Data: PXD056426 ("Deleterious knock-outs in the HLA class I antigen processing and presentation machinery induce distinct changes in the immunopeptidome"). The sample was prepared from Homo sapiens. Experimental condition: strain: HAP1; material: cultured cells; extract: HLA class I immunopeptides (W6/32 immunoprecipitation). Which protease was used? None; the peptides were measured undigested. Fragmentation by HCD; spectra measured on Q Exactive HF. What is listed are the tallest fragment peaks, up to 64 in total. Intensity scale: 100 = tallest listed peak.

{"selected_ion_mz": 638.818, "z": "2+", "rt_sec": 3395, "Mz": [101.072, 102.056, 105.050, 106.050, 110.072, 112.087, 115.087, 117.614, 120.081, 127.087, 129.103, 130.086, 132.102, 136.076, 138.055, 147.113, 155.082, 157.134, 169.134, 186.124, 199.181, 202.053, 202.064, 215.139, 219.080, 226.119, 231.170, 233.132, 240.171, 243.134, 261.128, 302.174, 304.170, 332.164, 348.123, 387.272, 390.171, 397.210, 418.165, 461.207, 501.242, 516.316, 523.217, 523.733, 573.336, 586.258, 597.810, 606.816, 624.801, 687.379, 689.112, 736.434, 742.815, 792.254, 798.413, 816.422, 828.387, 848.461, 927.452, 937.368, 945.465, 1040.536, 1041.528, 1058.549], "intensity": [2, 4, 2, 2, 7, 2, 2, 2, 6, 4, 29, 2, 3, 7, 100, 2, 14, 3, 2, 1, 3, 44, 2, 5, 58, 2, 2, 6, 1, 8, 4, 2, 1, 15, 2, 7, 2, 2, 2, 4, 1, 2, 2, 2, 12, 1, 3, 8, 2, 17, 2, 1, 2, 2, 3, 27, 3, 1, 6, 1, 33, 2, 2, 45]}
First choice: AM[Oxidation]LEENGERVL
How sure: confident, 99%
Could also be: none
Molecular formula: C52H89N15O20S
Bonds covered: 9 of 10
Source protein: NudC domain-containing protein 3 (NUDCD3, Q8IVD9)
Protein's organism: Homo sapiens
Precursor neutral mass: 1275.621 Da
Residues whose order the peaks leave open: A1-M2
Peaks accounted for:
- 219.080: b(2)
- 1058.549: y(9)
- 945.465: y(8)
- 816.422: y(7)
- 687.379: y(6)
- 332.164: b(3)
- 155.082: b(2)-CH4SO
- 573.336: y(5)
- 606.816: p-CH4SO²⁺
- 243.134: int(LE)
- 387.272: y(3)
- 927.452: y(8)-H2O
- 233.132: int(M[Oxidation]L-CO)
- 215.139: int(LE-CO)
- 102.056: imm. E
- 261.128: int(M[Oxidation]L)
- 461.207: b(4)
- 798.413: y(7)-H2O
- 132.102: y(1)
- 1041.528: y(9)-NH3
- 1040.536: y(9)-H2O
- 231.170: y(2)
- 516.316: y(4)
- 390.171: int(M[Oxidation]LE)
- 523.733: b(9)²⁺
- 112.087: imm. R-NH3
- 397.210: b(4)-CH4SO
- 304.170: a(3)